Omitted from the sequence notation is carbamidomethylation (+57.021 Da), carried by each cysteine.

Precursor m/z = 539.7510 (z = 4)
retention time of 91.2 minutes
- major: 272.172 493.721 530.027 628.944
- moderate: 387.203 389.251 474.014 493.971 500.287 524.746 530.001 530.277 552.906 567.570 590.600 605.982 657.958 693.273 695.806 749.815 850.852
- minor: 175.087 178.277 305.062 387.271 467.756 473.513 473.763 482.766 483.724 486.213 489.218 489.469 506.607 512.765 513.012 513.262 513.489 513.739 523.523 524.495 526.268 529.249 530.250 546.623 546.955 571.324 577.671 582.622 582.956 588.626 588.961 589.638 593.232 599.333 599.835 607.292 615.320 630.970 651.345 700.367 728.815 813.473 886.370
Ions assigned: -
Peptide call: unassigned
Measured neutral mass: 2154.975 Da

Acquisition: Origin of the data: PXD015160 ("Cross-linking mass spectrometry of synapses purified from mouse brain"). The biological material was derived from Mus musculus. Cross-linking mass spectrometry of mouse hippocampal synaptosomes cross-linked with DSSO to map synaptic protein complexes. Three biologically independent replicates were analysed, each fractionated by strong cation exchange. The sample: material: hippocampal synaptosomes; treatment: DSSO cross-linking. The proteins underwent trypsin digestion. Recorded with CID fragmentation (instrument: LTQ Orbitrap).